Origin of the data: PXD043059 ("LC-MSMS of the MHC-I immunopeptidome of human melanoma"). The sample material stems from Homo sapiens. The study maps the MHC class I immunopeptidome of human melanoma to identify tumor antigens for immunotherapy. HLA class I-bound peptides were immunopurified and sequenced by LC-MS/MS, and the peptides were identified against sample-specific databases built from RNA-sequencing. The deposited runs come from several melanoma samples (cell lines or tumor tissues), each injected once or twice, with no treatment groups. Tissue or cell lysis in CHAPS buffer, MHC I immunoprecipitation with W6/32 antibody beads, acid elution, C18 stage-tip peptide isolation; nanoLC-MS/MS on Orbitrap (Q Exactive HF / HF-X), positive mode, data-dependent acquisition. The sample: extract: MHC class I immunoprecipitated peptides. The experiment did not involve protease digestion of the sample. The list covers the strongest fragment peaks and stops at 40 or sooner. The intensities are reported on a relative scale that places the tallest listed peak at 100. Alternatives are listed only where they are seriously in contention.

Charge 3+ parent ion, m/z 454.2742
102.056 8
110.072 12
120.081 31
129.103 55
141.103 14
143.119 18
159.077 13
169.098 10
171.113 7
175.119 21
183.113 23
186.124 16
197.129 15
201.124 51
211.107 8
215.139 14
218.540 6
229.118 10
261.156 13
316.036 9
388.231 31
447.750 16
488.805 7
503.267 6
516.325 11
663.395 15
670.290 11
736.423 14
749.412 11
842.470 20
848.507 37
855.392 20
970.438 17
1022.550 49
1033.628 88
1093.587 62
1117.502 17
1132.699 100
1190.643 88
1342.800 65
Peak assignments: 175.12 = y_1 +R | 388.23 = y_4 +GVG | 516.33 = y_5 +K | 663.40 = y_6 +F | 848.51 = y_8 +GK | 488.81 = y_9^2+ +K | 1033.63 = y_10 +G | 1132.70 = y_11 +V | 229.12 = b_2 +EV | 211.11 = b_2-H2O | 102.06 = a_1 | 201.12 = a_2 | 186.12 = int(GK) | 120.08 = imm F
Potential peptides:
* EVVGKGKFKGVGR (99%)
Mods: none | Calculated mass: 1359.7987 Da | Precursor mass error: +1.5 ppm | Cleavages seen: 8 of 12 | Species: Homo sapiens